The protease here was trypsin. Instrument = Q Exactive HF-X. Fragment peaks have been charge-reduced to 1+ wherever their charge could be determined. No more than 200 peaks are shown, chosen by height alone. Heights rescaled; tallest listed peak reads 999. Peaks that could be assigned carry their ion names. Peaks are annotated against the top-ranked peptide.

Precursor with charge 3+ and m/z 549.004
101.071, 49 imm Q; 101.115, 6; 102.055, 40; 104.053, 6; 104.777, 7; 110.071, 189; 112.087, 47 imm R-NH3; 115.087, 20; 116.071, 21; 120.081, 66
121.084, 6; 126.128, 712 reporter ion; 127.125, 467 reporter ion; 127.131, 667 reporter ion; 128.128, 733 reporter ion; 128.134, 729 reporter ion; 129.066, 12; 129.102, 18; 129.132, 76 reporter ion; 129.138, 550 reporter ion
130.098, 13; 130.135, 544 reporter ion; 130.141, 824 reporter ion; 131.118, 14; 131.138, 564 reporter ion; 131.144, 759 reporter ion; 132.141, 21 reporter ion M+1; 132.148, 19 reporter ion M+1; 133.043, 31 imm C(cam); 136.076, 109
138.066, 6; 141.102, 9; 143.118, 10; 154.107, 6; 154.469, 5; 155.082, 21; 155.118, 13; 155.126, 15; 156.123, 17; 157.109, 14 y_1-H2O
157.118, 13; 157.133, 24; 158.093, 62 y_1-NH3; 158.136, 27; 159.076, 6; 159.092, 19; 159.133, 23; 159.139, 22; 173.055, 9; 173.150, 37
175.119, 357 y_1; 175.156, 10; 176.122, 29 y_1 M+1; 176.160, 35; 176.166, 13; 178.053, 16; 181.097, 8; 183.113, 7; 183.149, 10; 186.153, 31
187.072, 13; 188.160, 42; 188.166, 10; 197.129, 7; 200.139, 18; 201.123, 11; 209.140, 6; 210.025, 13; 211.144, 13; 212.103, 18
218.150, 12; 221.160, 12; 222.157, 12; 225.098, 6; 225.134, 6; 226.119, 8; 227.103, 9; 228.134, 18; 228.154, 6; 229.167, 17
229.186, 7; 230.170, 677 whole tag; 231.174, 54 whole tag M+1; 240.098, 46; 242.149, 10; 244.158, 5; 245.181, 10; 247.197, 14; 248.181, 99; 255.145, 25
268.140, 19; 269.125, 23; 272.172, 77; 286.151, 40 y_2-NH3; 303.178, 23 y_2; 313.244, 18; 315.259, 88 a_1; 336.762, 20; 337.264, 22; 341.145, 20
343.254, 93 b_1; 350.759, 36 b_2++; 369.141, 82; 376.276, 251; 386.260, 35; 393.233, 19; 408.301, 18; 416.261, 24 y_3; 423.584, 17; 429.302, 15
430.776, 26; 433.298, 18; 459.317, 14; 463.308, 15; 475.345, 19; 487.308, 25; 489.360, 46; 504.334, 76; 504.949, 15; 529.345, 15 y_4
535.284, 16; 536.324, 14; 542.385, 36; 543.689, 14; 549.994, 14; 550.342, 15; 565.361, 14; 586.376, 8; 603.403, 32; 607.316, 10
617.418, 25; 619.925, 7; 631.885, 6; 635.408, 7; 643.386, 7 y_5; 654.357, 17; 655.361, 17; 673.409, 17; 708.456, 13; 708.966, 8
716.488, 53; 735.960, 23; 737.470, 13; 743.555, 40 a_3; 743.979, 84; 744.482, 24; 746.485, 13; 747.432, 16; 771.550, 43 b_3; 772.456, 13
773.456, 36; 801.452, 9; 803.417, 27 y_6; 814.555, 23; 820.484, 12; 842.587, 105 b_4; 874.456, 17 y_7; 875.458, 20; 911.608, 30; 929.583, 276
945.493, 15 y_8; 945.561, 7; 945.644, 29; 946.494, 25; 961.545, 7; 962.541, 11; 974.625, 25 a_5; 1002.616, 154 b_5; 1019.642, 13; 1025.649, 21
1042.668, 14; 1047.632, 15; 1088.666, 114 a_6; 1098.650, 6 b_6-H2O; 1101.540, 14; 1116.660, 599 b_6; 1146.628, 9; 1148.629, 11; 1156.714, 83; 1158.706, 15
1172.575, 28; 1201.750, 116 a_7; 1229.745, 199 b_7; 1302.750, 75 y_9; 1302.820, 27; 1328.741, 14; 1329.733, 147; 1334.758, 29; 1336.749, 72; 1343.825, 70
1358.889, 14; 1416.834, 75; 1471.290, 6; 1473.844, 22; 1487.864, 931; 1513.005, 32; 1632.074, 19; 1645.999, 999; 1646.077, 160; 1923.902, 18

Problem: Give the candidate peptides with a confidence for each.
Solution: {"[TMT6plex]-LK[TMT6plex]AAC[Carbamidomethyl]NLLQR": 0.99}